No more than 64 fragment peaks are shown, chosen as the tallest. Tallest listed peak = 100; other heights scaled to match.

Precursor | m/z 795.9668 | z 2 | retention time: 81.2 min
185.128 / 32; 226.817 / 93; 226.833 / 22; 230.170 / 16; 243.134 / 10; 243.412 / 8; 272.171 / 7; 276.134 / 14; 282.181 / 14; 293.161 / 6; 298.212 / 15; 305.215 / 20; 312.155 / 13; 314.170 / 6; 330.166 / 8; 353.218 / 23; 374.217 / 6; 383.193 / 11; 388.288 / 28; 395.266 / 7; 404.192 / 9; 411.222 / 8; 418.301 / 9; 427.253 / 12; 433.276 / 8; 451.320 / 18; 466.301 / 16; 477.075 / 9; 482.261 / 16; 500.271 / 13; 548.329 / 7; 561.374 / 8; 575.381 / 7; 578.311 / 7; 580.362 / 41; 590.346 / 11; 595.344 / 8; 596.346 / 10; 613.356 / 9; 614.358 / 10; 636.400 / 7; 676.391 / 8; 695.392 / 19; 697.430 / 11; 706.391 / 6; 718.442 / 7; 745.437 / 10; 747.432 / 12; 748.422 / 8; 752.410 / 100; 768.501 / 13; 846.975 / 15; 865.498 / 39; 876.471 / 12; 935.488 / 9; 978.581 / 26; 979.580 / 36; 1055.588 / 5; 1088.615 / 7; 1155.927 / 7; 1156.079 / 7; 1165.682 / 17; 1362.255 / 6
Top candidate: IALESVLLGDK[TMTpro]E
Match probability: 99%
PTMs: a TMTpro tag on K11
Elemental formula: C65[13C]7H124N14[15N]2O23
Precursor error: -0.6 ppm
Cleavages seen: 8 of 11
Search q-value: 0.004
Order not shown by the fragments: I1-A2, S5-V6, K11-E12
What each peak is: {"185.128": "b2+", "298.212": "b3+", "305.215": "whole tag", "312.155": "int LES-H2O", "314.170": "int ALE", "330.166": "int LES", "427.253": "b4+", "580.362": "y2+", "595.344": "b6-H2O+", "613.356": "b6+", "695.392": "y3+", "718.442": "int LGDK[TMTpro]", "752.410": "y4+", "865.498": "y5+", "978.581": "y6+"}

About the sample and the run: Digested with trypsin. Spectra from Orbitrap Fusion Lumos.